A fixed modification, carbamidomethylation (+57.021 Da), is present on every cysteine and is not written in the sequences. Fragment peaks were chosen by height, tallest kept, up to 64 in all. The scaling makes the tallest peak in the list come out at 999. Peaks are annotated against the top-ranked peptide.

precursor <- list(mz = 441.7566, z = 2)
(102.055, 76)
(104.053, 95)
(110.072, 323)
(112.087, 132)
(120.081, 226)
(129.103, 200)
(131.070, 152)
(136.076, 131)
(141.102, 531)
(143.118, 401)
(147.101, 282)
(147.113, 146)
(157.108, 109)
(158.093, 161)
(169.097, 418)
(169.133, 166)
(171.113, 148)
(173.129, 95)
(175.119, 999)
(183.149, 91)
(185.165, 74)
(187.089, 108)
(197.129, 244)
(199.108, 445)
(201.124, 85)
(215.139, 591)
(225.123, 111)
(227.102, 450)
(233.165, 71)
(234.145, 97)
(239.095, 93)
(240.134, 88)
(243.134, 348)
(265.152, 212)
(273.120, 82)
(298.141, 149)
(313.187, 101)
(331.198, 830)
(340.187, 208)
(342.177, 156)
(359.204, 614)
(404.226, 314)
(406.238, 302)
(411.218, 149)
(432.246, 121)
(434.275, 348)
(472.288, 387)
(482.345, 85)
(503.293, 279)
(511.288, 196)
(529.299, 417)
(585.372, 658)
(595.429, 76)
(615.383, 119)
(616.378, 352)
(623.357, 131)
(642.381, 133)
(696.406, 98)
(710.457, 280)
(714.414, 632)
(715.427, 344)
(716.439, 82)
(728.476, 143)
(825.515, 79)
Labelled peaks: [(175.119, "y1"), (585.372, "y5"), (714.414, "y6"), (359.204, "y3"), (141.102, "a2"), (169.097, "b2"), (472.288, "y4"), (406.238, "y7++"), (340.187, "internal PEL"), (158.093, "y1-NH3"), (342.177, "y3-NH3"), (298.141, "b3"), (112.087, "imm R-NH3"), (157.108, "y1-H2O"), (696.406, "y6-H2O"), (102.055, "imm E")]
Peptide: APELLPSR, probability 99%
Calculated mass: 881.4971 Da; Intensity explained: 36%; Bonds covered: 6 of 7; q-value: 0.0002; Protein match: EF-hand domain-containing protein (CHLRE_16g693204v5, A0A2K3CSE6); Taxon: Chlamydomonas reinhardtii; Precursor neutral mass: 881.499 Da; Stretches of unproven order: P6-S7

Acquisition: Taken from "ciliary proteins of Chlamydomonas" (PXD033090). Sample source (organism): Chlamydomonas reinhardtii. The digesting enzyme was trypsin. Tandem mass spectra were obtained on Q Exactive HF by means of HCD fragmentation.